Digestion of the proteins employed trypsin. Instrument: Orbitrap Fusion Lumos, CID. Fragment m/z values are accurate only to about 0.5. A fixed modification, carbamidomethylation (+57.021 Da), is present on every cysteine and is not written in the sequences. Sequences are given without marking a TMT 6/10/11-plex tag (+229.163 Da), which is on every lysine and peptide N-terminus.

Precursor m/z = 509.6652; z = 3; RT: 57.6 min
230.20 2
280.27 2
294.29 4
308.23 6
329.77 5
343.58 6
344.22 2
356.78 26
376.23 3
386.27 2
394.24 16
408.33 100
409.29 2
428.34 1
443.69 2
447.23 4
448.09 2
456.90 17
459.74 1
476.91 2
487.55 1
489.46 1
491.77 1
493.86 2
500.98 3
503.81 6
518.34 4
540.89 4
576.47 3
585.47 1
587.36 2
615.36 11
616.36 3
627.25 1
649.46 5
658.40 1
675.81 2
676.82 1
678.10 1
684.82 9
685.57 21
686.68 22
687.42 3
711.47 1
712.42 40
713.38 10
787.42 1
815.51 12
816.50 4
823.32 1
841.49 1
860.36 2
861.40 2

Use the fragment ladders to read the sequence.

The 3+ precursor ion, m/z 509.6652, has neutral mass 1525.974 Da.

y-ion ladder, read starting at the C-terminus, from H2O plus a proton (19.018):
y1 376.23: +357.21 = K(+229.16)
y2 447.23: +71.00 = A
y3 518.34: +71.11 = A
y4 615.36: +97.02 = P
y5 712.42: +97.06 = P
From the end of the y ladder to the whole peptide (MH+): 814.56 = a gap that this step does not resolve

These singly charged ions give only part of the sequence: <814.56>PPAAK.

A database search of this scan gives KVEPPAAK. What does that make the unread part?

(tmt)-K(tmt)VE weighs 814.532, for the gap of 814.56.
Peptide mass: 1525.980 Da (calculated).

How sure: near certain, 99%
Peaks accounted for: 294.29 = b1++; 308.23 = y4++; 356.78 = y5++; 376.23 = y1; 408.33 = b3++; 447.23 = y2; 448.09 = y2 13C; 456.90 = b4++; 503.81 = prec-H2O+++; 518.34 = y3; 540.89 = b6++; 576.47 = b7++; 615.36 = y4; 616.36 = y4 13C; 712.42 = y5; 713.38 = y5 13C; 815.51 = b3; 816.50 = b3 13C